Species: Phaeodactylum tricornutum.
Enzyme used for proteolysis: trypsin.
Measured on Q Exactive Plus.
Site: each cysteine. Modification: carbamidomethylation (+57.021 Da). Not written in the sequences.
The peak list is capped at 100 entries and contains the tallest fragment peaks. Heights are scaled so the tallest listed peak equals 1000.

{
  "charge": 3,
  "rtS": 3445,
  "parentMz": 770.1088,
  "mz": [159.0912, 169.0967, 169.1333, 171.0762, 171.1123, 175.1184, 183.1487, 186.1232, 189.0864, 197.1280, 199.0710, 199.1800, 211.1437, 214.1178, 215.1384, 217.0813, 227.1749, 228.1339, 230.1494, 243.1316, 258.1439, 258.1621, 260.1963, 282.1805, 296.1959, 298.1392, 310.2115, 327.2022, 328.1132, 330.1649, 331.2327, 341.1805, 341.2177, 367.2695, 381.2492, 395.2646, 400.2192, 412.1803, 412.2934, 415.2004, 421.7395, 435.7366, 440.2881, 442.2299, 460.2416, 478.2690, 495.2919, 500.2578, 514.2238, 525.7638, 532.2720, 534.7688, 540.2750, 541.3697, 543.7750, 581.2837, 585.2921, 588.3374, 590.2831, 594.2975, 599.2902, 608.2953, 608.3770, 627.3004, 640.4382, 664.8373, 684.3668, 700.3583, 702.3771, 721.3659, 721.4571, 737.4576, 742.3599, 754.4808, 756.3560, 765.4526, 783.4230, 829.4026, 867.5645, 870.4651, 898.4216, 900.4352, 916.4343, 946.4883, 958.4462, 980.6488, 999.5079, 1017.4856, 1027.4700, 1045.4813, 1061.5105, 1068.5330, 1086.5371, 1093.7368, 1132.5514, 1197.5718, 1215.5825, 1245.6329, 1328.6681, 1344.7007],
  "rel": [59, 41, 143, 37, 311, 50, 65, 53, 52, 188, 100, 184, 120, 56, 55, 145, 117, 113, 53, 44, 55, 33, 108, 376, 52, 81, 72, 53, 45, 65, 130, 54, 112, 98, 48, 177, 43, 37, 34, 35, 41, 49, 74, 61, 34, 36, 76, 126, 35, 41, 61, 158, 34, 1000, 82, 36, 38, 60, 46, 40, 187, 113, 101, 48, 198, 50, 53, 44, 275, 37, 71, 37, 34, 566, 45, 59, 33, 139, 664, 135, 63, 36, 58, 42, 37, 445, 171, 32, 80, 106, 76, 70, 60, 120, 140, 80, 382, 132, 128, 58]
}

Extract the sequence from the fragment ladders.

Neutral precursor mass: 2307.305 Da, from m/z 770.1088 at charge 3+.

y ladder, read from the C-terminal end, beginning with water plus a proton (19.018):
y2 260.1963: +241.1785 = a gap consistent with K + L/I
y3 331.2327: +71.0364 = A
y5 541.3697: +210.1370 = a gap consistent with L/I + P
y6 640.4382: +99.0685 = V
y7 754.4808: +114.0426 = N
y8 867.5645: +113.0837 = L/I
y9 980.6488: +113.0843 = L/I
y10 1093.7368: +113.0880 = L/I
Subtracting the last y ion from MH+: 1214.58 = a gap that this step does not resolve

The b series is read from the N-terminus and starts from a proton (1.007):
b2 171.1123: +170.1050 = a gap consistent with A + V, or G + L/I
b3 258.1439: +87.0316 = S
b5 460.2416: +202.0977 = tentatively T + T
b6 588.3374: +128.0958 = K
b7 702.3771: +114.0397 = N
b9 870.4651: +168.0880 = a gap consistent with A + P
b10 999.5079: +129.0428 = E
b11 1086.5371: +87.0292 = S
b12 1215.5825: +129.0454 = E
b13 1328.6681: +113.0856 = L/I

These singly charged ions give only part of the sequence: <170.1050>S<202.0977>KN<168.0880>ESELLLNV<210.1370>A<241.1785>. I and L are not distinguished.

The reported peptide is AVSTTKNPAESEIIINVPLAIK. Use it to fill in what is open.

170.1050 = AV (calculated 170.106)
202.0977 = TT (calculated 202.095)
168.0880 = PA (calculated 168.090)
210.1370 = PL (calculated 210.137)
241.1785 = IK (calculated 241.179)
Whole peptide: calculated 2307.305 Da, measured 2307.305.

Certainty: very strong
Fragment matches:
260.1963: y2
331.2327: y3
541.3697: y5
640.4382: y6
754.4808: y7
867.5645: y8
980.6488: y9
1093.7368: y10
171.1123: b2
258.1439: b3
460.2416: b5
588.3374: b6
702.3771: b7
400.2192: b8^2
870.4651: b9
435.7366: b9^2
999.5079: b10
500.2578: b10^2
1086.5371: b11
543.7750: b11^2
1215.5825: b12
608.2953: b12^2
1328.6681: b13
664.8373: b13^2
737.4576: y7-17
341.1805: b4-18
442.2299: b5-18
684.3668: b7-18
1068.5330: b11-18
534.7688: b11-18^2
1197.5718: b12-18
599.2902: b12-18^2
230.1494: a3
169.0967: int PA
169.1333: int VP-28
171.0762: int ST-18
183.1487: int PL-28
186.1232: int NV-28
189.0864: int ST
197.1280: int VP
199.0710: int ES-18
199.1800: int II-28
211.1437: int PL
214.1178: int NV
215.1384: int EI-28
217.0813: int ES
227.1749: int II
228.1339: int IN
243.1316: int EI
282.1805: int PLA
298.1392: int PAE
310.2115: int VPL
327.2022: int INV
330.1649: int SEI
341.2177: int IIN
381.2492: int VPLA
395.2646: int PLAI
412.1803: int NPAE
440.2881: int IINV
627.3004: int PAESEI